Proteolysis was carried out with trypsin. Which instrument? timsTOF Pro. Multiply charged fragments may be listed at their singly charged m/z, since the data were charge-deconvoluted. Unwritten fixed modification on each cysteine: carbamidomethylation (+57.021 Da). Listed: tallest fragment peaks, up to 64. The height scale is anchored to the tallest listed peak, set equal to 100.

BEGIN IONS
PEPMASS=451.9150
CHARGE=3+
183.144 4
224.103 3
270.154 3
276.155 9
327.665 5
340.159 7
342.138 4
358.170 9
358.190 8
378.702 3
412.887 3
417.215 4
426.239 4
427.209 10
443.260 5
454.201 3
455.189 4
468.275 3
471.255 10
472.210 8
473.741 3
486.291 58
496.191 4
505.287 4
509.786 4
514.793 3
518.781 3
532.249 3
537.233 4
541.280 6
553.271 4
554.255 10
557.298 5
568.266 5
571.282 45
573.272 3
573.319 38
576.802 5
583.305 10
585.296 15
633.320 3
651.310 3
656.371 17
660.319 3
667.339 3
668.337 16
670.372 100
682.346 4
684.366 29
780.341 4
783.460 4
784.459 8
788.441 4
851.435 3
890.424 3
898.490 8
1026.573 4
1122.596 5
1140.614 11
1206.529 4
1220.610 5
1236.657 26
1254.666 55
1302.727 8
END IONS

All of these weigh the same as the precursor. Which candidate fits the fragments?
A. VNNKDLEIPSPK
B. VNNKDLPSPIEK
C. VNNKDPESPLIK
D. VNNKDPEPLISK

B = VNNKDLPSPIEK. b and y ion matches: 8 for A, 11 for B, 7 for C and 7 for D.

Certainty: very high, 99%
Matched peaks:
* 276.155 = y2
* 486.291 = y4
* 573.319 = y5
* 670.372 = y6
* 783.460 = y7
* 898.490 = y8
* 1026.573 = y9
* 1140.614 = y10
* 1254.666 = y11
* 571.282 = b5
* 684.366 = b6
* 468.275 = y4-H2O
* 505.287 = y9-NH3^2
* 1236.657 = y11-H2O
* 553.271 = b5-H2O
* 554.255 = b5-NH3
* 667.339 = b6-NH3
* 656.371 = a6
* 358.170 = internal-NKD
* 471.255 = internal-NKDL
* 472.210 = internal-NNKD